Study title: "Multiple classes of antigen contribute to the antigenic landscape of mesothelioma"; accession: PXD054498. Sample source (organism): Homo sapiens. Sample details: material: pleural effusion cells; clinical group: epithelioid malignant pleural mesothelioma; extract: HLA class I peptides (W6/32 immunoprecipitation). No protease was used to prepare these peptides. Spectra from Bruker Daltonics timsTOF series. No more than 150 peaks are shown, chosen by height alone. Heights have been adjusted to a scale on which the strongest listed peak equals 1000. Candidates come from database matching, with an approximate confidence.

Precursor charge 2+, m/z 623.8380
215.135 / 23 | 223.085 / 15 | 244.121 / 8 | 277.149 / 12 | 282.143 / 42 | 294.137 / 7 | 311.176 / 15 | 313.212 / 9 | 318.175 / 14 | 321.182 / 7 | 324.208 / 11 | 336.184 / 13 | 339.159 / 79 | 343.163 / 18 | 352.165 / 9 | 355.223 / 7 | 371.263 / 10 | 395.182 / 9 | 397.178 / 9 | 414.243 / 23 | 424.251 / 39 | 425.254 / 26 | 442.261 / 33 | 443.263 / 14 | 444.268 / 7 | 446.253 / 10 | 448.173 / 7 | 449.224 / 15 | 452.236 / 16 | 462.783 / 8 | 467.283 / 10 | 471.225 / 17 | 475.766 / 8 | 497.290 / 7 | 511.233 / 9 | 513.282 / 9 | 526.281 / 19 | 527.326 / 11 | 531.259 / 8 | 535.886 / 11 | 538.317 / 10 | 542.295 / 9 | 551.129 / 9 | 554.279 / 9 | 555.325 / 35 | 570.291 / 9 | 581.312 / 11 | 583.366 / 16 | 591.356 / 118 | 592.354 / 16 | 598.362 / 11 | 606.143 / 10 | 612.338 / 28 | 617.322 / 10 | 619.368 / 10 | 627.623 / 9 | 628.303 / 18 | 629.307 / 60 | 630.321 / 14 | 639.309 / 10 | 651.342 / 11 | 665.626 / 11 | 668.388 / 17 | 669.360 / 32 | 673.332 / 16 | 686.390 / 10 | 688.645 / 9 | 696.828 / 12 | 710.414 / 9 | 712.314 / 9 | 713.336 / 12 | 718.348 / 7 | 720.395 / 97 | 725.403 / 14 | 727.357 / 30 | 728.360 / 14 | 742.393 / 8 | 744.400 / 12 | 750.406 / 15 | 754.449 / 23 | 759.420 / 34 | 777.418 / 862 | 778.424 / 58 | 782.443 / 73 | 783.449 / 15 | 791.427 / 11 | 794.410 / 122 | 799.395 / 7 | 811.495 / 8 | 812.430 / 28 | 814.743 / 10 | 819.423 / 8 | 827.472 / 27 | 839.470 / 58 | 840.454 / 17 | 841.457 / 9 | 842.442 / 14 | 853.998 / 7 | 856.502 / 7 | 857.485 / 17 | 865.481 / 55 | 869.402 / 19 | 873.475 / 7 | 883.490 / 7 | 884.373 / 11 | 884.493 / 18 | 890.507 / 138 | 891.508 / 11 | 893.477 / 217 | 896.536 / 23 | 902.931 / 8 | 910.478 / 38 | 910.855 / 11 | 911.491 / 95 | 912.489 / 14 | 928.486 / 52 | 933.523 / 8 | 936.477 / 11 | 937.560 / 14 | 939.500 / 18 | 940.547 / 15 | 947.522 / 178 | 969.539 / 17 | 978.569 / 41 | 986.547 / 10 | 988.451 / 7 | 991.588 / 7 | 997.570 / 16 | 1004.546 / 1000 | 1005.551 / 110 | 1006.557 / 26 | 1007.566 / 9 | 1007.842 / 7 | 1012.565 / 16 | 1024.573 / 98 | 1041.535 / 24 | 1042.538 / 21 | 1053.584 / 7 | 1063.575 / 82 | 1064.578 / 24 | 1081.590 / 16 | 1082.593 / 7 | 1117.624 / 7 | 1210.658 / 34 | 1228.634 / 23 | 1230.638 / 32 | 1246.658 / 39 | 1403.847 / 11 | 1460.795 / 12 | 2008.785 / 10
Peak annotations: a2 215.14; b3-H2O 282.14; y3-H2O 318.18; y3 336.18; b4-H2O 339.16; b5-H2O 452.24; y5 591.36; y5 iso1 592.35; y6 720.40; y7-H2O 759.42; y7 777.42; y7 iso1 778.42; b8-H2O 794.41; b8 812.43; y8-NH3 873.48; a9 883.49; y8 890.51; y8 iso1 891.51; b9-H2O 893.48; b9 911.49; b9 iso1 912.49; y9 947.52; y10-H2O 986.55; y10 1004.55; y10 iso1 1005.55; y10 iso2 1006.56; y10 iso3 1007.57; b10 1024.57; a11 1053.58; b11-H2O 1063.58; b11-H2O iso1 1064.58; b11 1081.59; b11 iso1 1082.59; y11 1117.62; p 1246.66
Top candidate: ELGGLGERVLGF
Probability: 99%
Modifications: none | Chemical formula: C56H91N15O17 | Mass error: -8.2 ppm | Explained intensity: 66% | Bonds covered: 11 of 11 | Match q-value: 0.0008 | Measured neutral mass: 1245.661 Da | Residues the ladder does not order: none